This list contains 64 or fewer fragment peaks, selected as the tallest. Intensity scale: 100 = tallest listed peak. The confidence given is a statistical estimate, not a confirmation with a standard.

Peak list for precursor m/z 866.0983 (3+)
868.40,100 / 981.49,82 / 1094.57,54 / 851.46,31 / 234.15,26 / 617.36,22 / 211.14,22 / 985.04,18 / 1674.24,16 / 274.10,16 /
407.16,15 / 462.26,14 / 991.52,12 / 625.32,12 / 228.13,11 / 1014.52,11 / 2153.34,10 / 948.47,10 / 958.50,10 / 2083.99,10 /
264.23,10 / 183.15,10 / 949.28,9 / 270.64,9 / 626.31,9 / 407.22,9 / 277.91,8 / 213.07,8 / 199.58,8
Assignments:
234.15,y2 +SK
462.26,y4 +EV
625.32,y5 +Y
868.40,y7 +DQ
981.49,y8 +I
1094.57,y9 +L
617.36,b5
851.46,b7 +AY
1014.52,b8 +Y
274.10,int(TGD)
407.16,int(DQY)
Peptide call: KFDIIAYYTGDSQLIDQYEVSK (confidence 90%)
Modified residues: none
Elemental formula: C119H178N26O39
Precursor error: -0.5 ppm
Matched intensity: 66%
Backbone bonds with an ion: 9 of 21
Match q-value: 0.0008
From protein: chitinase (SAMN05444388_102313, A0A1M5IZ07)
Location: 26-47
Precursor neutral mass: 2595.273 Da
Order taken from the database: K1-I5, A6-Y7, T9-Q13, D16-Q17, E19-V20, S21-K22

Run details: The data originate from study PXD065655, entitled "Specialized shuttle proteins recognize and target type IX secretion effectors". Sample species: Flavobacterium johnsoniae. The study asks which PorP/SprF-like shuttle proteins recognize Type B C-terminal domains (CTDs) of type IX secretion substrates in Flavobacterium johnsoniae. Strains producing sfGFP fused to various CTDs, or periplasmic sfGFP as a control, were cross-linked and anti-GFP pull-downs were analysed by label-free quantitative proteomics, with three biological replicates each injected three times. Experimental condition: strain: CJ1827 (streptomycin-resistant derivative of ATCC 17061); material: cell lysate; medium: Casitone Yeast Extract (CYE); extract: anti-GFP co-immunoprecipitation after DSSO cross-linking. Proteins were proteolysed with trypsin. The instrument in this experiment was Q Exactive Plus. Fragment m/z values are singly charged equivalents where a charge could be assigned, and as recorded otherwise.